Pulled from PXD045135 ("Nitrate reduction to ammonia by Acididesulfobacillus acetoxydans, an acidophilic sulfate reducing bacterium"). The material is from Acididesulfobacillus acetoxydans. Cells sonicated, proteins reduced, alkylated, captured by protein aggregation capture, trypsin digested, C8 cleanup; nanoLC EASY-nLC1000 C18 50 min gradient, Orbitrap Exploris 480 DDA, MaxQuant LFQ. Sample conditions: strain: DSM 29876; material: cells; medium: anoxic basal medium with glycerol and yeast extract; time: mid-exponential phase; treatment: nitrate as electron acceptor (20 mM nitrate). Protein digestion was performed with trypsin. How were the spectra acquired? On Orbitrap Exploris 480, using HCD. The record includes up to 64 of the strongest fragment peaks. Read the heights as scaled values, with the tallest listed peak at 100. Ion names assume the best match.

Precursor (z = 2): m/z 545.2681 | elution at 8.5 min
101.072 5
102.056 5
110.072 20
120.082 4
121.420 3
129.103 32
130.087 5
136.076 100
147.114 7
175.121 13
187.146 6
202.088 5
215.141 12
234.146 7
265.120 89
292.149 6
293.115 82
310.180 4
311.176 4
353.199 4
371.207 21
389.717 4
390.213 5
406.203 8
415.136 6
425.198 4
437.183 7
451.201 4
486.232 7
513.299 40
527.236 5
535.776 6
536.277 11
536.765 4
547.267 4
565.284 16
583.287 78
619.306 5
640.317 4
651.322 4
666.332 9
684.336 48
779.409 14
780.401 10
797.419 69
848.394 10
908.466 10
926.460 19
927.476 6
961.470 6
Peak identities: 102.06 immonium E | 110.07 immonium H | 129.10 y1-H2O | 130.09 y1-NH3 | 136.08 immonium Y | 147.11 y1 | 187.15 int LT-CO | 215.14 int LT | 234.15 y2 | 265.12 a2 | 292.15 y5^2 | 293.12 b2 | 353.20 y3-H2O | 371.21 y3 | 390.21 y7-H2O^2 | 406.20 b3 | 437.18 int PDHS | 486.23 y4 | 565.28 y5-H2O | 583.29 y5 | 666.33 y6-H2O | 684.34 y6 | 779.41 y7-H2O | 780.40 y7-NH3 | 797.42 y7 | 908.47 y8-H2O | 926.46 y8
Hits:
1) YELTPDHSK (99%)
Calculated mass: 1088.5138 Da | Precursor error: +7.2 ppm | Bonds covered: 8 of 8 | Organism: Acididesulfobacillus acetoxydans | Neutral mass: 1088.522 Da | Order not fixed by the main ion series: none